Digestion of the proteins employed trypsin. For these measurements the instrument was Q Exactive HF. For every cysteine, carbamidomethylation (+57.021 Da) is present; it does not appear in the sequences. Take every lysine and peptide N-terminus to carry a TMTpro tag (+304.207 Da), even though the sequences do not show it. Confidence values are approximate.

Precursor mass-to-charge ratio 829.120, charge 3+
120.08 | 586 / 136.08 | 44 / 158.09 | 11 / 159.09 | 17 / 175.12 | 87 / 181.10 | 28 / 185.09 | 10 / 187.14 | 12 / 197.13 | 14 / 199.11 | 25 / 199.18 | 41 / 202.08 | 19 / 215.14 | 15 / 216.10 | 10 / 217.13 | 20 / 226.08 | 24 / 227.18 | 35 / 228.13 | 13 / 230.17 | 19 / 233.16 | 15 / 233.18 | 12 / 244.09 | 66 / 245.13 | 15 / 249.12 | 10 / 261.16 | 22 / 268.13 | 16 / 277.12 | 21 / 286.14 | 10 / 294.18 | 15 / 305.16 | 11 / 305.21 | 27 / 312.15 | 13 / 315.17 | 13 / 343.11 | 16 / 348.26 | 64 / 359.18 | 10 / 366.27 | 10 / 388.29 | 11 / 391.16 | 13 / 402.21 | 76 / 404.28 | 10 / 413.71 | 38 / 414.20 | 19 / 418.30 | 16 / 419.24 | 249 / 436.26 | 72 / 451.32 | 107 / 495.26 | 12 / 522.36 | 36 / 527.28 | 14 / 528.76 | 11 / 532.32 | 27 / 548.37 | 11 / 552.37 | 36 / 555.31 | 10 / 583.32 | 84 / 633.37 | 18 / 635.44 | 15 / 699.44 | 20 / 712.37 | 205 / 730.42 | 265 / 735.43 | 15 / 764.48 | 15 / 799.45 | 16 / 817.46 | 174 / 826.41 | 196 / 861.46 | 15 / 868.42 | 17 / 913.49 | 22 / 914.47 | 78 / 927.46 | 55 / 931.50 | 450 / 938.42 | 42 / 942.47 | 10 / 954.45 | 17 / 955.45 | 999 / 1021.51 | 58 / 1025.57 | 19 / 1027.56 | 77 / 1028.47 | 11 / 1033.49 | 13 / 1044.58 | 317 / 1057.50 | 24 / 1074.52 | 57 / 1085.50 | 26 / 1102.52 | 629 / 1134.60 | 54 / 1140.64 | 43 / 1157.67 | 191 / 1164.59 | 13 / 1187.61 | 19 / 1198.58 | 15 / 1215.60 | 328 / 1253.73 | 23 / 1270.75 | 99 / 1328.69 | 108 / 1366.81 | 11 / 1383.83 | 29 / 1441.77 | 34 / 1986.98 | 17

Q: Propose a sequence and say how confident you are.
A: MFENEFLLLLNSPTIPFR
ID confidence: very strong

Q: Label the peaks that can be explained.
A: 955.45 b5, 1102.52 b6, 120.08 imm. F, 931.50 y8, 1215.60 b7, 1044.58 y9, 730.42 y6, 419.24 y3, 712.37 b3, 826.41 b4, 1157.67 y10, 817.46 y7, 1328.69 b8, 1270.75 y11, 175.12 y1, 583.32 b2, 914.47 y8-NH3, 1027.56 y9-NH3, 402.21 y3-NH3, 436.26 b1, 244.09 internal EN, 1074.52 a6, 927.46 a5, 1140.64 y10-NH3, 938.42 b5-NH3, 199.18 internal LL-CO, 227.18 internal LL, 1441.77 b9, 1383.83 y12, 181.10 internal PT-H2O, 532.32 y4, 305.21 whole tag, 1085.50 b6-NH3, 199.11 internal PT, 226.08 internal EN-H2O, 1253.73 y11-NH3, 913.49 y8-H2O, 261.16 internal FL, 277.12 internal FE, 217.13 internal PF-CO, 1187.61 a7, 202.08 internal NS, 633.37 y5, 799.45 y7-H2O, 268.13 internal SPT-H2O, 245.13 internal PF, 1198.58 b7-NH3, 233.16 internal FL-CO, 215.14 internal TI, 197.13 internal TI-H2O, 315.17 internal LNS, 391.16 internal FEN, 228.13 internal LN, 187.14 internal TI-CO, 158.09 y1-NH3, 305.16 y2-NH3, 1366.81 y12-NH3, 286.14 internal SPT, 249.12 internal FE-CO, 185.09 internal SP, 216.10 internal EN-CO

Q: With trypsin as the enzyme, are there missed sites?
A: Missed cleavages: none.

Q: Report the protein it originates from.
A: Active breakpoint cluster region-related protein (Abr, A0A0G2JTR4), residues 411 to 428.

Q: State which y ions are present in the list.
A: y1, y3, y4, y5, y6, y7, y8, y9, y10, y11 and y12.